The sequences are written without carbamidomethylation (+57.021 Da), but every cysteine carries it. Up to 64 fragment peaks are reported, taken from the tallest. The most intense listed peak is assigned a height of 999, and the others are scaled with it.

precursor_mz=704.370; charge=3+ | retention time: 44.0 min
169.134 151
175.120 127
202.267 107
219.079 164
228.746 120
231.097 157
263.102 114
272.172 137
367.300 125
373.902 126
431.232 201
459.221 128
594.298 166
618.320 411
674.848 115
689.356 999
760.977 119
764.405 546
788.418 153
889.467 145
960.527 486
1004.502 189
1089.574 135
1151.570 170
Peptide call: GGQTHIGLPVFDTVAEAKDR 0.99
Modifications: none | Theoretical neutral mass: 2110.0807 Da | Bond coverage: 10 of 19 | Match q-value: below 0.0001 | Precursor neutral mass: 2110.088 Da
Peak labels: 175.120 (y1); 618.320 (y5); 689.356 (y6); 788.418 (y7); 889.467 (y8); 1004.502 (y9); 1151.570 (y10); 594.298 (b6); 764.405 (b8); 431.232 (b9^2); 960.527 (b10); 1089.574 (b11-18); 263.102 (int. FD); 459.221 (int. PVFD)

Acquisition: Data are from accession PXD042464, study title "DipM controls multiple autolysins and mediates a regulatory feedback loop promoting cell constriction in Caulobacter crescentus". Species sampled: Caulobacter vibrioides. Sample conditions: strain: NA1000 derivative; material: cells; extract: anti-FLAG co-immunoprecipitation after formaldehyde crosslinking. The protein sample was treated with trypsin for digestion. The spectra come from Q Exactive Plus, and fragmentation was by HCD.